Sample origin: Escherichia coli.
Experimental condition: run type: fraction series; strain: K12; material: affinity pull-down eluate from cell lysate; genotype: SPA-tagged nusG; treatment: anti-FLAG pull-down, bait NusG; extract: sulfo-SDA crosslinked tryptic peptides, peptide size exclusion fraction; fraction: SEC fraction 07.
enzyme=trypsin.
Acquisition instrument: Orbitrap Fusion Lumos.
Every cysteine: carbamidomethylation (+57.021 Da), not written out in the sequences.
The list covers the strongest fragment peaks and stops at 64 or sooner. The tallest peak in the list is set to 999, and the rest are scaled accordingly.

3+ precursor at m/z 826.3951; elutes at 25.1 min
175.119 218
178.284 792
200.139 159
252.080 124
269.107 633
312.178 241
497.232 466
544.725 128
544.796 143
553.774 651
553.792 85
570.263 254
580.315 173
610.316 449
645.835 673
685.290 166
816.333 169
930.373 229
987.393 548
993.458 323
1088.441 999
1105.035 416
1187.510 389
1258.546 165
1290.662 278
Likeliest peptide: MHAEGRPVDILAVTGNMDEEHR, probability 99%
Chemical formula: C102H165N33O35S2; Calculated mass: 2476.1587 Da; Precursor mass error: +1.9 ppm; Bond coverage: 13 of 21; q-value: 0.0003
Labelled peaks: 175.119: y1, 312.178: y2, 570.263: y4, 685.290: y5, 816.333: y6, 930.373: y7, 987.393: y8, 1088.441: y9, 544.725: y9^2, 1187.510: y10, 1258.546: y11, 1105.035: y20^2, 269.107: b2, 993.458: b9, 497.232: b9^2, 553.774: b10^2, 610.316: b11^2, 1290.662: b12, 645.835: b12^2